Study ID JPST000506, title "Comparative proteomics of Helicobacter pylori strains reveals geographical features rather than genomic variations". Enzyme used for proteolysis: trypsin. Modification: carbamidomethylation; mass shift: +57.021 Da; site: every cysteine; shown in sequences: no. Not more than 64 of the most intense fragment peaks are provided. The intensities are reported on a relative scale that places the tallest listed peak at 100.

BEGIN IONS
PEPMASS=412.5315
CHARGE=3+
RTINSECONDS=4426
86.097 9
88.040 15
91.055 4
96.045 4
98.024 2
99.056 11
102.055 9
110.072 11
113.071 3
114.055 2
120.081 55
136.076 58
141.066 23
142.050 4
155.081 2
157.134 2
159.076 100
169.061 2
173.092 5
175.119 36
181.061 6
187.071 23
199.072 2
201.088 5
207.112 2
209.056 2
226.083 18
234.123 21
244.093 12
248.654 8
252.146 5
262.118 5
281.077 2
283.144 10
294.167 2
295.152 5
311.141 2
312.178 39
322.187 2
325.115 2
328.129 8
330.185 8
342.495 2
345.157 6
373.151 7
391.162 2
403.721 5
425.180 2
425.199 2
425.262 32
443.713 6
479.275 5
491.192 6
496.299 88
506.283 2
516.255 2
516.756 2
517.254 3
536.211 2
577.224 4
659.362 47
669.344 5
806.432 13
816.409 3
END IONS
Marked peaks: y1 +R = 175.119; y2 +H = 312.178; y3 +I = 425.262; y4 +A = 496.299; y4 2+ = 248.654; y5 +Y = 659.362; y5 2+ = 330.185; y6 +F = 806.432; y6 2+ = 403.721; b2 +DA = 187.071; b5 +ENF = 577.224; y2-H2O = 294.167; y2-NH3 = 295.152; y4-NH3 = 479.275; y8-H2O 2+ = 516.255; b2-H2O = 169.061; a1 = 88.040; a2 = 159.076; internal-AE-CO = 173.092; internal-AE = 201.088; internal-EN-H2O = 226.083; internal-NF-CO = 234.123; internal-EN = 244.093; internal-NF = 262.118; internal-FY-CO = 283.144; internal-FY = 311.141; internal-AIH = 322.187; internal-ENF-H2O = 373.151; internal-ENF = 391.162; internal-NFY = 425.180; imm. L/I = 86.097; imm. E = 102.055; imm. H = 110.072; imm. F = 120.081; imm. Y = 136.076; y8-H2O 2+ 13C = 516.756; y8-H2O 2+ 13C2 = 517.254
Peptide call: DAENFYAIHR
Conf.: secure, 99%
Modifications: none
Molecular formula: C55H78N16O17
Theoretical neutral mass: 1234.5731 Da
Error: -0.3 ppm
Explained intensity: 85%
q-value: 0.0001
Source protein: Nucleoside diphosphate kinase (ndk, P56075)
Protein positions: 45-54
Neutral mass: 1234.573 Da
Order taken from the database: D1-A2, E3-N4